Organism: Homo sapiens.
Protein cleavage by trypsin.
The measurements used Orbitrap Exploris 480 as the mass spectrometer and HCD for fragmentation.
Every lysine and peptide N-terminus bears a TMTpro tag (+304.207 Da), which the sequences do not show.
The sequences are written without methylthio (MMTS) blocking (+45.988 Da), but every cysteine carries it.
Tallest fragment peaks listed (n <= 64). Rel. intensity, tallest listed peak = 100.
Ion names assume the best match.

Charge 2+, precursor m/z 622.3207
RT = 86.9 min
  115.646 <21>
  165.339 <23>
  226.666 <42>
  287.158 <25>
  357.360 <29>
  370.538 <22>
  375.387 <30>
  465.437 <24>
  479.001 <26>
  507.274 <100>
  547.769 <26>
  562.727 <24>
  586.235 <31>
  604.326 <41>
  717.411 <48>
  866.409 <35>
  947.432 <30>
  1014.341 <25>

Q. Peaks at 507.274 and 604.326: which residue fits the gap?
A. Spacing 97.052 -> proline (P), residue mass 97.053.

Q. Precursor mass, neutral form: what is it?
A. Take the m/z, subtract 1.00728, multiply what remains by 2, and you get 1242.627 Da.

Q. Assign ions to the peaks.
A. 507.274 -> b2 +SD | 604.326 -> b3 +P | 717.411 -> b4 +L | 866.409 -> b5 +C

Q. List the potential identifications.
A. SDPLCVLF
Est. probability: 98%

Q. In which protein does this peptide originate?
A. Copine-3 (CPNE3, O75131), residues 27 to 34.

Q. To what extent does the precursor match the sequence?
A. Theory gives m/z 622.3229; the error is then -3.6 ppm.

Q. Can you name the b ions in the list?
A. b2, b3, b4 and b5.